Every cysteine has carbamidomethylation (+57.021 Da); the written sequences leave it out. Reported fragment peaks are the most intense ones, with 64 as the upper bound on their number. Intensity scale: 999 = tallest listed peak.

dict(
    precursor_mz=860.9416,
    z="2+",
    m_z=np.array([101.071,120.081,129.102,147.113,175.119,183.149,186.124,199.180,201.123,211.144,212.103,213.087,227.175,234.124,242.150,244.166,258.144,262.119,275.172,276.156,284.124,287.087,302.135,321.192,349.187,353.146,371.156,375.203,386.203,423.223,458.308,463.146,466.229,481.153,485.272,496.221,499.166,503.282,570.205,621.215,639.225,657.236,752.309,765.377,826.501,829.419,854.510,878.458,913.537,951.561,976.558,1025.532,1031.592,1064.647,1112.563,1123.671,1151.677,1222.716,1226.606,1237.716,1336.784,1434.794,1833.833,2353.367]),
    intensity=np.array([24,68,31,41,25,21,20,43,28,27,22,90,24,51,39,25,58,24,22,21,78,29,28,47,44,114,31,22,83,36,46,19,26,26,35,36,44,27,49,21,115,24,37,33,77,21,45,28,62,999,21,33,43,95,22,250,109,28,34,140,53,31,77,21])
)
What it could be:
1. (+42.01)-EDPDASLPPAIDGLLR	90%
Elemental formula: C75H121N19O27
Calculated monoisotopic mass: 1719.8679 Da
Precursor error: +0.4 ppm
Explained intensity: 52%
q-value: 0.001
Annotated peaks:
175.119,y1
183.149,int(LP-CO)
199.180,int(LL-CO)
201.123,int(SL)
211.144,int(LP)
213.087,int(DP)
227.175,int(LL)
284.124,int(PDA)
287.087,b2
371.156,int(PDAS)
458.308,y4
481.153,b4-H2O
499.166,b4
570.205,b5
639.225,b6-H2O
657.236,b6
752.309,b7-H2O
854.510,y8
951.561,y9
1064.647,y10
1151.677,y11
1222.716,y12
1434.794,y14

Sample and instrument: Sample: Nicotiana benthamiana. Conditions of this sample: material: leaf nuclear fractions and isolated Cajal bodies; extract: fluorescence-activated sorted nuclei and particles, crosslink reversed; method: label-free, Orbitrap Exploris 480, top20 HCD; pooled peak list. Digested with trypsin. Note that fragments of known charge are reported as if singly charged.